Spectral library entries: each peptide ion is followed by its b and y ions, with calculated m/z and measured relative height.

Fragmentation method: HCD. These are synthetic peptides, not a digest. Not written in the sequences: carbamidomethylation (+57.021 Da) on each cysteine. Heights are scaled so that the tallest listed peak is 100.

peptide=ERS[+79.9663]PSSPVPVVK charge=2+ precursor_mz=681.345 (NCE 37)
147.113 66 (y1)
246.181 96 (y2)
286.151 13 (b2)
345.250 6 (y3)
411.163 4 (b7++)
442.302 100 (y4)
453.149 22 (b3)
509.224 8 (b9++)
637.234 7 (b5)
638.424 5 (y6)
724.266 9 (b6)
909.540 13 (y9)
920.387 69 (b8)
1116.509 13 (b10)

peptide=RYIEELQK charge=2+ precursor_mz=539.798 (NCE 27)
147.113 42 (y1)
275.171 19 (y2)
320.172 3 (b2)
346.174 6 (b5++)
388.255 17 (y3)
402.716 7 (b6++)
433.256 6 (b3)
517.298 12 (y4)
562.298 27 (b4)
646.341 3 (y5)
691.341 92 (b5)
759.425 2 (y6)
804.425 100 (b6)
922.488 5 (y7)
932.484 90 (b7)

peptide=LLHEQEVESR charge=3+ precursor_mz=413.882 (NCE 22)
175.119 3 (y1)
196.100 1 (y3++)
227.175 2 (b2)
245.635 10 (y4++)
262.151 27 (y2)
311.171 6 (b5++)
364.234 4 (b3)
374.185 2 (y6++)
375.693 28 (b6++)
391.194 100 (y3)
425.227 6 (b7++)
490.262 34 (y4)
493.277 3 (b4)
507.236 13 (y8++)
563.778 24 (y9++)
619.305 8 (y5)
621.336 10 (b5)
750.378 31 (b6)
849.446 2 (b7)
876.406 2 (y7)

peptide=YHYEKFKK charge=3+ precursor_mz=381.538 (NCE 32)
147.113 20 (y1)
275.208 20 (y2)
301.130 100 (b2)
421.742 12 (y6++)
422.276 24 (y3)
464.193 29 (b3)
490.272 25 (y7++)
550.371 12 (y4)
679.414 18 (y5)
842.477 12 (y6)

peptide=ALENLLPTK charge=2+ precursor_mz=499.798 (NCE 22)
147.113 5 (y1)
185.128 63 (b2)
248.160 4 (y2)
314.171 11 (b3)
345.213 83 (y3)
407.737 11 (y7++)
428.214 5 (b4)
458.297 35 (y4)
464.279 16 (y8++)
541.298 19 (b5)
571.381 11 (y5)
654.382 17 (b6)
685.424 38 (y6)
814.467 100 (y7)
852.483 1 (b8)
927.551 2 (y8)

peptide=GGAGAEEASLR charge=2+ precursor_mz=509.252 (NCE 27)
115.050 3 (b2)
175.119 8 (y1)
186.087 19 (b3)
243.109 21 (b4)
288.203 7 (y2)
314.146 30 (b5)
352.682 5 (y6++)
375.235 22 (y3)
388.201 5 (y7++)
416.712 6 (y8++)
446.272 43 (y4)
452.230 17 (y9++)
480.741 4 (y10++)
572.231 4 (b7)
575.315 66 (y5)
643.268 3 (b8)
704.357 100 (y6)
775.394 36 (y7)
832.416 54 (y8)
903.453 4 (y9)

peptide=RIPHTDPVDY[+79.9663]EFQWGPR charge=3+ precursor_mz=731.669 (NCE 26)
175.119 5 (y1)
252.656 3 (b4++)
270.192 13 (b2)
272.172 11 (y2)
303.180 4 (b5++)
329.193 24 (y3)
360.693 59 (b6++)
409.219 19 (b7++)
458.754 33 (b8++)
504.304 15 (b4)
515.273 19 (y4)
516.267 31 (b9++)
637.782 16 (b10++)
643.331 18 (y5)
702.303 32 (b11++)
720.379 64 (b6)
737.314 100 (y11++)
775.837 6 (b12++)
790.399 24 (y6)
839.867 25 (b13++)
916.500 10 (b8)
919.442 13 (y7)
932.906 6 (b14++)
961.417 4 (b15++)
962.407 17 (y15++)
1162.472 13 (y8)
1277.499 34 (y9)
1473.620 18 (y11)

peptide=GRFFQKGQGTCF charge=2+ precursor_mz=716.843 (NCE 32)
166.086 7 (y1)
214.130 21 (b2)
326.117 100 (y2)
361.198 10 (b3)
411.224 6 (b7++)
427.165 9 (y3)
475.254 9 (b8++)
484.186 6 (y4)
503.764 6 (b9++)
508.267 43 (b4)
554.288 16 (b10++)
612.245 1 (y5)
634.304 22 (b11++)
636.325 100 (b5)
669.266 10 (y6)
764.420 97 (b6)
797.361 24 (y7)
821.442 31 (b7)
925.420 6 (y8)
949.500 43 (b8)
1006.522 25 (b9)
1072.488 6 (y9)
1107.569 22 (b10)
1219.556 4 (y10)

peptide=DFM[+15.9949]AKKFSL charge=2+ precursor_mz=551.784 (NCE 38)
132.102 59 (y1)
219.134 100 (y2)
263.103 86 (b2)
311.700 5 (y5++)
347.218 9 (y6++)
366.202 7 (y3)
410.138 66 (b3)
420.736 31 (y7++)
442.720 6 (b7++)
481.175 10 (b4)
486.236 5 (b8++)
494.297 69 (y4)
622.392 45 (y5)
693.429 62 (y6)
737.365 13 (b6)
840.465 28 (y7)

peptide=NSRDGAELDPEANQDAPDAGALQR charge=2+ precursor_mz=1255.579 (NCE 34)
175.119 8 (y1)
202.082 1 (b2)
303.178 2 (y2)
358.183 4 (b3)
416.262 1 (y3)
473.210 22 (b4)
544.320 4 (y5)
601.269 1 (b6)
615.357 47 (y6)
730.311 5 (b7)
827.437 5 (y8)
843.396 2 (b8)
898.474 39 (y9)
958.422 100 (b9)
1013.501 2 (y10)
1184.518 3 (b11)
1255.603 48 (y12)
1326.640 4 (y13)
1552.735 42 (y15)
1612.683 8 (b15)
1895.800 2 (b18)

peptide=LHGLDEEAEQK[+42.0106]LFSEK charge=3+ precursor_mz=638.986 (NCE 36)
147.113 39 (y1)
251.150 65 (b2)
276.155 22 (y2)
308.172 35 (b3)
363.187 89 (y3)
421.256 15 (b4)
433.206 2 (b8++)
510.256 100 (y4)
536.283 36 (b5)
623.340 77 (y5)
646.810 8 (b11++)
665.325 59 (b6)
793.445 71 (y6)
794.368 82 (b7)
865.405 56 (b8)
921.504 27 (y7)
994.448 23 (b9)
1050.547 24 (y8)
1122.506 23 (b10)
1292.612 3 (b11)

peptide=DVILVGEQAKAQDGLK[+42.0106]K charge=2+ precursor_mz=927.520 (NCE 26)
147.113 3 (y1)
215.103 14 (b2)
317.218 23 (y2)
328.187 62 (b3)
441.271 68 (b4)
487.324 42 (y4)
540.339 21 (b5)
597.361 4 (b6)
602.351 9 (y5)
629.344 4 (y11++)
657.854 24 (y12++)
707.388 34 (y13++)
726.403 9 (b7)
730.409 9 (y6)
763.930 56 (y14++)
801.446 27 (y7)
820.473 30 (y15++)
854.462 9 (b8)
870.007 11 (y16++)
925.499 16 (b9)
929.541 19 (y8)
1000.579 15 (y9)
1124.631 5 (b11)
1128.637 19 (y10)
1252.690 10 (b12)
1257.680 15 (y11)
1314.701 100 (y12)
1367.717 31 (b13)
1413.770 36 (y13)
1526.854 12 (y14)
1537.822 9 (b15)